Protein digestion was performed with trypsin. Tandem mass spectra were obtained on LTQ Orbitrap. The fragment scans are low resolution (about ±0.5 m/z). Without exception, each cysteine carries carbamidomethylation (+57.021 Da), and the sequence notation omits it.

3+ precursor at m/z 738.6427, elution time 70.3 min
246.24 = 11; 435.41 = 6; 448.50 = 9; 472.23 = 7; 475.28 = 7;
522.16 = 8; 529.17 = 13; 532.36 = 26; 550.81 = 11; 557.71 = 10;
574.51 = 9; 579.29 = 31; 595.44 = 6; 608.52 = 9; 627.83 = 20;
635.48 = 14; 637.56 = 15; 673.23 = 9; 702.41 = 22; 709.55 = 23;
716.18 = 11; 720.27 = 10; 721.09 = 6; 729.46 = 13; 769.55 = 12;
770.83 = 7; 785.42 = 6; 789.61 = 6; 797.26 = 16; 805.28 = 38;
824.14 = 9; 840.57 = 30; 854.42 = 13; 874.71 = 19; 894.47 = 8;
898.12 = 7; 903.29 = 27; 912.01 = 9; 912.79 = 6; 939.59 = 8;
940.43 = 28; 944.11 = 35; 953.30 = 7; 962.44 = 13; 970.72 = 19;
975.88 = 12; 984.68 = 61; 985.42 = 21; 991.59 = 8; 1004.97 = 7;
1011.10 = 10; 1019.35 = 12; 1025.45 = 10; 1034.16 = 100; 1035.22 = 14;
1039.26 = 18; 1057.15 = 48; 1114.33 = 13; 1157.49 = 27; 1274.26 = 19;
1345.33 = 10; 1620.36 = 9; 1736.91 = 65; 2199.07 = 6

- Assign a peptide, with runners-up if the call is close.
  ICTFDCFIGCACNEGYVK - 0.99

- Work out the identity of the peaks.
  246.24 [y2]; 435.41 [y7 2+]; 522.16 [b4]; 529.17 [b8 2+]; 550.81 [y9 2+]; 557.71 [b9 2+]; 579.29 [y10 2+]; 595.44 [y5]; 673.23 [b11 2+]; 709.55 [y12 2+ or y6]; 789.61 [y13 2+]; 797.26 [b6]; 874.71 [b14 2+]; 894.47 [b15-H2O 2+]; 903.29 [b15 2+]; 940.43 [y8]; 944.11 [b7]; 970.72 [y16 2+]; 975.88 [b16-H2O 2+]; 984.68 [b16 2+]; 1025.45 [b17-H2O 2+]; 1034.16 [b17 2+]; 1057.15 [b8]; 1114.33 [b9]; 1157.49 [y10]; 1274.26 [b10]; 1345.33 [b11]

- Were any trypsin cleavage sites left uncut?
  None.